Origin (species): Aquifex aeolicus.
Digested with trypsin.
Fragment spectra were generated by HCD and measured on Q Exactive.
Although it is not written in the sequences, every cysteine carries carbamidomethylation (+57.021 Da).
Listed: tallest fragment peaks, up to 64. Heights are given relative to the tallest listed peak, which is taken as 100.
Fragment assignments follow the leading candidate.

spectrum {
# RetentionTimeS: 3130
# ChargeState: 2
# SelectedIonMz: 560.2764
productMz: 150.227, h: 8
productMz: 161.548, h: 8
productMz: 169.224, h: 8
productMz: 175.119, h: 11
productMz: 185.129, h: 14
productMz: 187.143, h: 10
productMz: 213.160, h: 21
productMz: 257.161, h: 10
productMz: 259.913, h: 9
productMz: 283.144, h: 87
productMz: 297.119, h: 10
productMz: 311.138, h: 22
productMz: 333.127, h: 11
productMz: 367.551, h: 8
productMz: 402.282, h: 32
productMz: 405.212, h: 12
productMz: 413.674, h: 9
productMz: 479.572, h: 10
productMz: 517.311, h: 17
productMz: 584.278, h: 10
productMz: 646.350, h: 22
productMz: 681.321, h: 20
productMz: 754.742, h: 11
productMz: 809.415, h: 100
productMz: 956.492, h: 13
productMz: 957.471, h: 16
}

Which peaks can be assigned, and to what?
402.28 y3 +VRK, 517.31 y4 +D, 646.35 y5 +E, 809.42 y6 +Y, 405.21 y6++, 956.49 y7 +F, 311.14 b2 +YF, 283.14 a2

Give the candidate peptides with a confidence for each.
YFYEDVRK
Confidence in the match: confident
Other candidates: none in contention

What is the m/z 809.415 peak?
For m/z 809.415, the assignment is y6: the last 6 residues (YEDVRK), charge 1+.